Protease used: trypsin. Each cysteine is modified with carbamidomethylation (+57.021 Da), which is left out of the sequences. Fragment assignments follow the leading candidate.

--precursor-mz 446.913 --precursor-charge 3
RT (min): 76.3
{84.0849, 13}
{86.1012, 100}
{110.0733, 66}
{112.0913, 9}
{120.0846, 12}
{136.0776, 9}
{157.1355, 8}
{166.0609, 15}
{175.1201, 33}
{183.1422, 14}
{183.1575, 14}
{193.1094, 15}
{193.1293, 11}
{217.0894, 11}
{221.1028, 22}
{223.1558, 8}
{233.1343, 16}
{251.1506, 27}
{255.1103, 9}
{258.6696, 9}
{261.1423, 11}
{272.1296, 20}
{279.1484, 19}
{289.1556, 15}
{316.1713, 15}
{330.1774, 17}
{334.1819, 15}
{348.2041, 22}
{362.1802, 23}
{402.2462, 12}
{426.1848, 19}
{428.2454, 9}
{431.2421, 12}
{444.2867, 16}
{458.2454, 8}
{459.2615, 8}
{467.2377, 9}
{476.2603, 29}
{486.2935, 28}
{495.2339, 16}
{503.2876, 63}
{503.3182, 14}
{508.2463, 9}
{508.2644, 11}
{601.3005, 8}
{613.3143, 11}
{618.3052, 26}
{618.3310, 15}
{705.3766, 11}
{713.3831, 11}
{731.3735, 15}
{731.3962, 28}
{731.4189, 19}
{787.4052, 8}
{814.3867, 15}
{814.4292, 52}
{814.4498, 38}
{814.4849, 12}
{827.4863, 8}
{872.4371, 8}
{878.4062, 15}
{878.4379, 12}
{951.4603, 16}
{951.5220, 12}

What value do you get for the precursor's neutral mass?
1337.717 Da, i.e. (m/z − 1.00728) × 3.

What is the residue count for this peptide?
It has 11 residues.

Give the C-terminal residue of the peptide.
The residue is arginine (R).

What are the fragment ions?
- 175.1201: y1
- 289.1556: y2
- 402.2462: y3
- 503.2876: y4
- 618.3310: y5
- 731.3962: y6
- 878.4379: y7
- 508.2463: y8^2+
- 613.3143: y10^2+
- 272.1296: y2-17
- 193.1094: y3-17^2+
- 601.3005: y5-17
- 713.3831: y6-18
- 193.1293: b2-18
- 495.2339: internal PIHM[+15.9949]
- 110.0733: imm. H

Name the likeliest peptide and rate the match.
IPIHM[+15.9949]IDTINR (prob. 99%)

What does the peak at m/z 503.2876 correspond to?
Peak m/z 503.2876 -> y4: the last 4 residues (TINR), charge 1+.

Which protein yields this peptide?
RNA polymerase sigma factor RpoD (rpoD, P55993, Helicobacter pylori), residues 509 to 519.

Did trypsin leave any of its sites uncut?
None were missed.